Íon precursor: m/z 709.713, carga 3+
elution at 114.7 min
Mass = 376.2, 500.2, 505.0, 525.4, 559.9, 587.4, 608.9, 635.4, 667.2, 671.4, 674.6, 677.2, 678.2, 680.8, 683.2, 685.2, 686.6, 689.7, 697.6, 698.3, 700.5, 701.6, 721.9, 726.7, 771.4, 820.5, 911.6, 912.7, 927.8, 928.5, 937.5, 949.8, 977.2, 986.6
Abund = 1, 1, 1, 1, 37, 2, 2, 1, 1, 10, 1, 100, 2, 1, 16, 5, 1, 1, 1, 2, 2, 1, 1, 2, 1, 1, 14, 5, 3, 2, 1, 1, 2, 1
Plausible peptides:
1) (tmt)-YIEK(tmt)GS(ph)PLNSPLDR (0.99)
Mods: a TMT 6/10/11-plex tag on the N-terminus, a TMT 6/10/11-plex tag on K4 and phosphorylation on S6; Formula: C86[13C]8H154N21[15N]2O30P; Share of listed intensity explained: 78%; Bond coverage: 1 of 13; Organism: Mus musculus; Precursor neutral mass: 2126.117 Da; Stretches of unproven order: Y1-S6, P7-R14
Fragment assignments: 559.9 b(6)-H3PO4^2, 677.2 p-H3PO4^3, 683.2 y(6)-H2O, 698.3 y(11)-H3PO4^2, 911.6 y(8), 912.7 y(8)+i, 927.8 b(13)-H3PO4^2

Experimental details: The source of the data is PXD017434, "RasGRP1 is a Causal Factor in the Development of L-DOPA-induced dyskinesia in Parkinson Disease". Sample species: Mus musculus. Experimental condition: material: striatum; treatment: L-DOPA; extract: phosphopeptide enrichment (Fe-NTA). Proteins were proteolysed with trypsin. Fragment spectra were generated by CID and measured on Orbitrap Fusion. Fragments were measured at unit resolution, so match them within 0.5 m/z.